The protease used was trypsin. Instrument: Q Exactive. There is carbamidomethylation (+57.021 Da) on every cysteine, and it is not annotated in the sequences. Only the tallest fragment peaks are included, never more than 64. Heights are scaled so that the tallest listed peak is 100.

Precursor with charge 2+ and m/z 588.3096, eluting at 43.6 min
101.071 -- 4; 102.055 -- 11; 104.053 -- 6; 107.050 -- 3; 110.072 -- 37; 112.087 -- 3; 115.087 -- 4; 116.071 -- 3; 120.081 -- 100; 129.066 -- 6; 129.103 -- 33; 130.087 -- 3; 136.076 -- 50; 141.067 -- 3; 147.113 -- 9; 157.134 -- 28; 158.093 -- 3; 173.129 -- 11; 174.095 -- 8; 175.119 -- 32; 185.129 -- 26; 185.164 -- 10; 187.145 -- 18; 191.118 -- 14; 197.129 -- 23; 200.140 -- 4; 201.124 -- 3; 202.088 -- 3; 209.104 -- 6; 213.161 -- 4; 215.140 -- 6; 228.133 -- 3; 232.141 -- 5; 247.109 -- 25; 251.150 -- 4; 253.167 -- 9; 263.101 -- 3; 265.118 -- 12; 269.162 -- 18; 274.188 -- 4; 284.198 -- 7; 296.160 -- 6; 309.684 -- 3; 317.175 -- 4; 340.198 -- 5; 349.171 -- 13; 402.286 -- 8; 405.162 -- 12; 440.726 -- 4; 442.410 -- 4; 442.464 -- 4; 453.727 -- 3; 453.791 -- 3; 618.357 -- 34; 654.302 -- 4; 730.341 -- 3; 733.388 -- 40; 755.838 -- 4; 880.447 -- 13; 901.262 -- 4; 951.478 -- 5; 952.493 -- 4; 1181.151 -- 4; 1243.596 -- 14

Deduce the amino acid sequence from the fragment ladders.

Since the precursor at m/z 588.3096 has charge 2+, its neutral mass is 1174.605 Da.

The y-ion series, read from the C-terminus, with a start of 19.018 (water plus a proton):
y1 175.119: +156.101 = R
y2 274.188: +99.069 = V
y3 402.286: +128.098 = K
y5 618.357: +216.071 = tentatively D + T, or E + S, order unknown
y6 733.388: +115.031 = D
y7 880.447: +147.059 = F
y8 951.478: +71.031 = A
Step from the final y ion to the whole peptide (MH+): 224.13 = residues not identified by this step

Together the steps give [224.13]AFD[216.071]KVR, with each open stretch written as its mass.

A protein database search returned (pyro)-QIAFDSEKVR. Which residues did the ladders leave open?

224.13 Da is (pyro)-QI, whose residues add up to 224.116.
216.071 Da is SE, whose residues add up to 216.075.
Whole peptide: calculated 1174.598 Da, measured 1174.605.

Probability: 0.99
Ions assigned:
175.119 → y1
274.188 → y2
402.286 → y3
618.357 → y5
309.684 → y5++
733.388 → y6
880.447 → y7
440.726 → y7++
951.478 → y8
296.160 → b3
158.093 → y1-NH3
197.129 → a2
101.071 → imm(Q)
102.055 → imm(E)
112.087 → imm(R-NH3)
120.081 → imm(F)